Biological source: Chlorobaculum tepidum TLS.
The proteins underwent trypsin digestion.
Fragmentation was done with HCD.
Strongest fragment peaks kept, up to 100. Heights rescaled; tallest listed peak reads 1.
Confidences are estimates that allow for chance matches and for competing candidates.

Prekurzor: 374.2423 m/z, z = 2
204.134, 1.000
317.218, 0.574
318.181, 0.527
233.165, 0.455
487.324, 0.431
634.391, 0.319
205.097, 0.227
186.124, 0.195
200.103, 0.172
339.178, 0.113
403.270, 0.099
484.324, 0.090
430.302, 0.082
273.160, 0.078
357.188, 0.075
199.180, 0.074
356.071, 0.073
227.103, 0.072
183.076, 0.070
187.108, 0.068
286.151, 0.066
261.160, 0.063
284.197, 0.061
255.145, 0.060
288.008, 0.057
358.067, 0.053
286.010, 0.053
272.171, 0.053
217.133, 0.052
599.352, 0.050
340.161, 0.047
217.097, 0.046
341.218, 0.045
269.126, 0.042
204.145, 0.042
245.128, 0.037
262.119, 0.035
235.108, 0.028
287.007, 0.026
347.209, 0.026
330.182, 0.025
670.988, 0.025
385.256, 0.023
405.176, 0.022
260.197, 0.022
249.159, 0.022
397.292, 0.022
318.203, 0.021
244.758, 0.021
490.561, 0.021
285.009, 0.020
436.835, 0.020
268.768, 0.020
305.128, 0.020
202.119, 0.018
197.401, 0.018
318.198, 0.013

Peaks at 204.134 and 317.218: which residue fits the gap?
A difference of 113.084 is observed; it matches leucine or isoleucine (L/I), residue mass 113.084.

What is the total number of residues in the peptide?
Residues: 7.

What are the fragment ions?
{"204.134": "y2", "317.218": "y3", "318.181": "b3", "233.165": "a2", "487.324": "y5", "634.391": "y6", "205.097": "int. FG", "186.124": "y2-H2O", "430.302": "y4", "187.108": "y2-NH3", "261.160": "b2", "284.197": "int. GLI", "341.218": "int. GLIG"}

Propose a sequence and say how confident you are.
IFGLIGK (99%)

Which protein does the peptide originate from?
Shikimate dehydrogenase (NADP(+)) (aroE, Q8KBH8), residues 9 to 15.

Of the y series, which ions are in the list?
y2, y3, y4, y5 and y6.